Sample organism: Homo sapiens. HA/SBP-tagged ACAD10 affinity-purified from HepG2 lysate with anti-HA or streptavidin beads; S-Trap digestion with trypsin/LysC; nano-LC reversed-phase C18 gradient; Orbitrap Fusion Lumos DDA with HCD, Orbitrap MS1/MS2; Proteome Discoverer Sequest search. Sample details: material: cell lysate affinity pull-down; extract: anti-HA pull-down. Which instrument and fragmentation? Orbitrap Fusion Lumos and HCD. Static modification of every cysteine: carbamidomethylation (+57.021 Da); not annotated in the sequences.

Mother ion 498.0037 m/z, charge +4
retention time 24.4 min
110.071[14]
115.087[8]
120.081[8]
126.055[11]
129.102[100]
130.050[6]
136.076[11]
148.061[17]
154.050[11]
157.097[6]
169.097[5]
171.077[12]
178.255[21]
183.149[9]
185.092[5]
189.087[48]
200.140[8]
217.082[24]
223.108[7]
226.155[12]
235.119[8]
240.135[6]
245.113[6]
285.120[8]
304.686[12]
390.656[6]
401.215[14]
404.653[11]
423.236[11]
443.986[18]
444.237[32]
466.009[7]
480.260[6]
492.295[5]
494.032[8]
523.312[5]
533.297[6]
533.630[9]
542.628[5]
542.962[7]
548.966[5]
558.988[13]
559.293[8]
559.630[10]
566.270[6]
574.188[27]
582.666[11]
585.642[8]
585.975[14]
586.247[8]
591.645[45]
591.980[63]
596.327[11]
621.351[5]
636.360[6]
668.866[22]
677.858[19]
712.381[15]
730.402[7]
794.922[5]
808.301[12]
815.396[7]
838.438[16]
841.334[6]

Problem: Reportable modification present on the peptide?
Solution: No, none.

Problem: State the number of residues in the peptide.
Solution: The peptide has 17 residues.

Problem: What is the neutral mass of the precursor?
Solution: Mass (neutral) 1987.986 Da, computed as (m/z − 1.00728) × 4.

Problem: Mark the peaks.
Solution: [(148.061, "y1"), (285.120, "y2"), (586.247, "y5"), (815.396, "y7"), (730.402, "y12++"), (794.922, "y13++"), (838.438, "y14++"), (559.293, "y14+++"), (591.645, "y15+++"), (443.986, "y15++++"), (217.082, "b2"), (130.050, "y1-H2O"), (189.087, "a2"), (110.071, "imm. H"), (120.081, "imm. F"), (444.237, "y15++++ isotope"), (559.630, "y14+++ isotope"), (591.980, "y15+++ isotope")]

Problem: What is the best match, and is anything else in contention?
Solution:
* SEPSEKIQKFTKDVSHE (secure)